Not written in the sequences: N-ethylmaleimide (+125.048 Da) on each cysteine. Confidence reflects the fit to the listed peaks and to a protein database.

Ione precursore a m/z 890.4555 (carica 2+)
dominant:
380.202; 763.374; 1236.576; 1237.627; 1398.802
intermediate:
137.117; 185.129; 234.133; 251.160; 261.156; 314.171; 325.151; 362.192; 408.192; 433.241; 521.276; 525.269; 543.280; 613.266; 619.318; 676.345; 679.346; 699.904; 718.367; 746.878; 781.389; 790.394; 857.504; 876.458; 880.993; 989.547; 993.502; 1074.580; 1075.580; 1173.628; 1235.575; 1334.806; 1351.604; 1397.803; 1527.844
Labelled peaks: 261.156 y2 +NK, 408.192 y3 +M[+15.9949], 521.276 y4 +L, 679.346 y6 +SA, 993.502 y9 +SNI, 1237.627 y11 +PF, 619.318 y11^2, 718.367 y13^2 +PT, 746.878 y14^2 +G, 790.394 y15^2 +S, 543.280 b6, 1173.628 y11-64, 781.389 y15-18^2, 525.269 b6-18
Peptide call: ISSGPTPFSNISALM[+15.9949]NK, probability 0.99
Calculated mass: 1778.8873 Da
Bond coverage: 9 of 16
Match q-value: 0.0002
Protein: Nuclear pore complex protein Nup58 (Nup58, Q9VDV3)
Order not shown by the fragments: I1-S2, P5-T6, P7-F8, S9-I11, S12-A13, N16-K17

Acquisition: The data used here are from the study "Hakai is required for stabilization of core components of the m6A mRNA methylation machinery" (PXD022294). The analysed material came from Drosophila melanogaster. Sample conditions: strain: S2R+; material: cells; silac mix: Hakai knockdown (heavy) vs lacZ control knockdown (light), forward. The protein sample was treated with trypsin for digestion. The instrument was Q Exactive Plus, and the fragmentation method was HCD.